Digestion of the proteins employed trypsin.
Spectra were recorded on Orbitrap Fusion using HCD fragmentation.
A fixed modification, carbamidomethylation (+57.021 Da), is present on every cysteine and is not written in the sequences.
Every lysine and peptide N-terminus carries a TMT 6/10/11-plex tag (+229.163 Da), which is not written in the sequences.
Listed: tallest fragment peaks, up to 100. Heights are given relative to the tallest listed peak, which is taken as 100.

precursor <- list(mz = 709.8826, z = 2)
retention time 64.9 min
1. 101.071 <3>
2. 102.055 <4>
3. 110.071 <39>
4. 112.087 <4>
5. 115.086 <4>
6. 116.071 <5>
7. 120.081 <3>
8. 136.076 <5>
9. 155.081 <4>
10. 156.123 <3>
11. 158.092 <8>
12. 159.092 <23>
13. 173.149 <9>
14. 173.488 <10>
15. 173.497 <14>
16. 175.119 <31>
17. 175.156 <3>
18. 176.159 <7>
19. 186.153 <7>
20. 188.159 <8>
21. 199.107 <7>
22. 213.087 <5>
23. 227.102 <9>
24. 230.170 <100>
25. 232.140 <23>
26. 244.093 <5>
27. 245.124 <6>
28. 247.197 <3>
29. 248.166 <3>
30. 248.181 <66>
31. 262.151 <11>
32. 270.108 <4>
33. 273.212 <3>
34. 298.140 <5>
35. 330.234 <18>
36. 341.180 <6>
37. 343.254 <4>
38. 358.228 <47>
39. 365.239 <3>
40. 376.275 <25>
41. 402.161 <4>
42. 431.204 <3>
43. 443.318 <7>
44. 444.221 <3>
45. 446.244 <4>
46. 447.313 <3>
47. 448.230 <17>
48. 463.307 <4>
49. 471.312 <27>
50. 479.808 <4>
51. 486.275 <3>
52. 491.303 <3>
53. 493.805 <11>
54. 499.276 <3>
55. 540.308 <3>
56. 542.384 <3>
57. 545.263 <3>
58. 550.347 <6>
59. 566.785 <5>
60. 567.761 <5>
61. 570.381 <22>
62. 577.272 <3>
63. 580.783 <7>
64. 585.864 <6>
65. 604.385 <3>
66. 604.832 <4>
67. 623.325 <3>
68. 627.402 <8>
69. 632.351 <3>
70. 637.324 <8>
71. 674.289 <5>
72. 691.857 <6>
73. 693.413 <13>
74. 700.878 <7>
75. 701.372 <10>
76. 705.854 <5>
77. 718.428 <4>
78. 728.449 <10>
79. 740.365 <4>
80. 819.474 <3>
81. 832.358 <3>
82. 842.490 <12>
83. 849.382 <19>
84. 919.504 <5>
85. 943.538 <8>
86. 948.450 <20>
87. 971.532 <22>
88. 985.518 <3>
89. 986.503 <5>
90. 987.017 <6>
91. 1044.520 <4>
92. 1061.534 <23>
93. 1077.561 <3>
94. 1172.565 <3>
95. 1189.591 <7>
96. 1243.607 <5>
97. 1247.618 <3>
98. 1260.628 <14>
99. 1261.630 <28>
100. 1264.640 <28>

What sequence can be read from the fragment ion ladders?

Taking the precursor at m/z 709.8826 with its charge of 2+, we get a neutral mass of 1417.751 Da.

Series: y; read from: C-terminus; start: water plus a proton (19.018):
y1 175.119: +156.101 = R
y2 262.151: +87.032 = S
y3 448.230: +186.079 = W
y4 577.272: +129.042 = E
y(n) 849.382: +272.110 = an unresolved gap
y(n) 948.450: +99.068 = V
y(n) 1061.534: +113.084 = L/I
Step from the final y ion to the whole peptide (MH+): 357.22 = Q with the terminal +229.16

b series (read from the N-terminus; start 1.007, a proton):
b1 358.228: +357.221 = Q with the terminal +229.16
b2 471.312: +113.084 = L/I
b3 570.381: +99.069 = V
b4 627.402: +57.021 = G
b5 728.449: +101.047 = T
b6 842.490: +114.041 = N
b7 971.532: +129.042 = E
Difference between MH+ less water and the last b ion: 429.22 = an unresolved gap

Match = QLVGTNEWSR, mass (calc.) = 1417.752 Da. Note that the steps do not separate L from I.

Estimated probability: 99%
Interpreted peaks: immonium Q 101.071 | immonium E 102.055 | immonium R-NH3 112.087 | y1-NH3 158.092 | immonium W 159.092 | y1 175.119 | whole tag 230.170 | y2-NH3 245.124 | y2 262.151 | a1 330.234 | b1 358.228 | internal GTNE 402.161 | y3-NH3 431.204 | a2 443.318 | y3 448.230 | b2 471.312 | a3 542.384 | b3 570.381 | y4 577.272 | b4 627.402 | y5-NH3 674.289 | precursor-H2O++ 700.878 | precursor-NH3++ 701.372 | b5 728.449 | y7-NH3 832.358 | b6 842.490 | y7 849.382 | a7 943.538 | y8 948.450 | b7 971.532 | y9 1061.534